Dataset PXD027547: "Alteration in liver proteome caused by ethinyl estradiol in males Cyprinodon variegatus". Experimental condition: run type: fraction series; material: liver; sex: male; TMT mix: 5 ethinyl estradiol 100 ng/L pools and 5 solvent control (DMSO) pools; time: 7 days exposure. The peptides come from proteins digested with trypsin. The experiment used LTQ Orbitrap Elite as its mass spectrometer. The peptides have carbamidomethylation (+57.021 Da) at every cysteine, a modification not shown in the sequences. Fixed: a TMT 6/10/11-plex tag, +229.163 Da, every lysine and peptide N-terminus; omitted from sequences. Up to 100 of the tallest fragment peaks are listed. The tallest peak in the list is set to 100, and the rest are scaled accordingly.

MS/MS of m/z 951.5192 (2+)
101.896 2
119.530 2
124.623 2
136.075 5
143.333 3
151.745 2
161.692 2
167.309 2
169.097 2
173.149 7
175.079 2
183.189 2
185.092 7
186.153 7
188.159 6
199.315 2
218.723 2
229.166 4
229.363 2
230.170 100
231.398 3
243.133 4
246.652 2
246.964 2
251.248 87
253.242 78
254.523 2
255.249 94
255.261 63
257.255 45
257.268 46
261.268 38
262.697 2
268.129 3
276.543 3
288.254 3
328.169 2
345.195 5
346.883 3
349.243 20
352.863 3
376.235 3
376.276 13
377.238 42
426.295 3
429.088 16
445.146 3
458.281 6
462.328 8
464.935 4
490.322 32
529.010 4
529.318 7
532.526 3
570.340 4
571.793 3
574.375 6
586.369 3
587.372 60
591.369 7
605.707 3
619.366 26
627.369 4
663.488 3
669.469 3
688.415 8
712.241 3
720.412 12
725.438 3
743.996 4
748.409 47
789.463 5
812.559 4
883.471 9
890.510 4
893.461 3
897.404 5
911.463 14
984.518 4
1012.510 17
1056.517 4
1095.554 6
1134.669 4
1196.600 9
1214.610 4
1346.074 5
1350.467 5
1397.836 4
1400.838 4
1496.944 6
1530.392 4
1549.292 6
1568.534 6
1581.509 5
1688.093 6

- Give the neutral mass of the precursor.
  1901.024 Da, where the mass equals 2 times (m/z − 1.00728).

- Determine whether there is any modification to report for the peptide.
  No.

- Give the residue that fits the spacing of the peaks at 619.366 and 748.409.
  Gap 129.043: glutamate (E), residue mass 129.043.

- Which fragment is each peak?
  [(376.276, "y1"), (587.372, "y3"), (688.415, "y4"), (789.463, "y5"), (890.510, "y6"), (377.238, "b1"), (490.322, "b2"), (619.366, "b3"), (748.409, "b4"), (911.463, "b5"), (1012.510, "b6"), (1214.610, "b8"), (570.340, "y3-NH3"), (893.461, "b5-H2O"), (1095.554, "b7-H2O"), (1196.600, "b8-H2O"), (349.243, "a1"), (462.328, "a2"), (591.369, "a3"), (720.412, "a4"), (883.471, "a5"), (984.518, "a6"), (136.075, "immonium Y"), (230.170, "intact tag")]

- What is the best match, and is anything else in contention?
  1. FLEEYTTTTPNK: confident

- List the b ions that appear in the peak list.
  b1, b2, b3, b4, b5, b6 and b8.

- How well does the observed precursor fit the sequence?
  Calculated m/z 951.5167 implies an error of +2.7 ppm.

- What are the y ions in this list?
  y1, y3, y4, y5 and y6.